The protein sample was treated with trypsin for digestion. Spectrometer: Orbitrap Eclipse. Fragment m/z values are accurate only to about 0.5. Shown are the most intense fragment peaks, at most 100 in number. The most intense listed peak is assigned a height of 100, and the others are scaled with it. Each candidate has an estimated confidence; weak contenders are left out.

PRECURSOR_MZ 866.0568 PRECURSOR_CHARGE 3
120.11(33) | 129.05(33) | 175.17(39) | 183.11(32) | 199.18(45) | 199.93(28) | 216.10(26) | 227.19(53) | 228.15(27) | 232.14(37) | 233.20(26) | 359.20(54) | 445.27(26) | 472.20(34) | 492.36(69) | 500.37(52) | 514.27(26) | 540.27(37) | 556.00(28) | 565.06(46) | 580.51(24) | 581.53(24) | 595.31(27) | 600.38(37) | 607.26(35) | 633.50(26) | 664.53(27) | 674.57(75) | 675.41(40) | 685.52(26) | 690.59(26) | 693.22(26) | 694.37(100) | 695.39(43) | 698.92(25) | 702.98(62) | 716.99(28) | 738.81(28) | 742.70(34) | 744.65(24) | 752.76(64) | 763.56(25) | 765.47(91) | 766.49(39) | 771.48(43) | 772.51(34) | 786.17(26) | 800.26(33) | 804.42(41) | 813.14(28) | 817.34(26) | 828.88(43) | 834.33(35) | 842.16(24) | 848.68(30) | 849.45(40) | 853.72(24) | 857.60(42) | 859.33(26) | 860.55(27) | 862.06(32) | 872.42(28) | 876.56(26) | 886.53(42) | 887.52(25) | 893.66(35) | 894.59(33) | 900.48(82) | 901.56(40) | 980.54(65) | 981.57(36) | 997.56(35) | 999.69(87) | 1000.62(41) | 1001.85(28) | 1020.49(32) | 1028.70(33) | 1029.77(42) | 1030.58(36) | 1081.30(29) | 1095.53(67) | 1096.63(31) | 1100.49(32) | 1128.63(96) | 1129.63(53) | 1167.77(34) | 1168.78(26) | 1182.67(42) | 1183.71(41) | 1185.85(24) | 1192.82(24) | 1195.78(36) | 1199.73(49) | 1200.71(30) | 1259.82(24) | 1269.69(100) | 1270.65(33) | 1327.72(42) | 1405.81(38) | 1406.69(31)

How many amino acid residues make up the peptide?
23 residues.

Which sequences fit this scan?
  SDRPWEEVEAQSSDSQASDFLGR [0.99]

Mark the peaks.
* 120.11 = Imm-F
* 175.17 = y1
* 232.14 = y2
* 359.20 = b3
* 492.36 = y4
* 500.37 = b8^2+
* 565.06 = b9^2+
* 600.38 = b10^2+
* 664.53 = b11^2+
* 690.59 = y13-18^2+
* 694.37 = y6
* 695.39 = y6 13C
* 698.92 = b12-18^2+
* 765.47 = y7
* 766.49 = y7 13C
* 771.48 = b6
* 860.55 = precursor-18^3+
* 876.56 = y8-17
* 893.66 = y8
* 900.48 = b7
* 901.56 = b7 13C
* 980.54 = y9
* 981.57 = y9 13C
* 1095.53 = y10
* 1096.63 = y10 13C
* 1128.63 = b9
* 1129.63 = b9 13C
* 1182.67 = y11
* 1199.73 = b10
* 1200.71 = b10 13C
* 1269.69 = y12
* 1270.65 = y12 13C
* 1327.72 = b11

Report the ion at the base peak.
Ion: y12. m/z: 1269.69. Corresponds to the last 12 residues (SSDSQASDFLGR), charge 1+.

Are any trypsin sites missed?
It has none.

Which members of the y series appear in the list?
y1, y2, y4, y6, y7, y8, y9, y10, y11 and y12.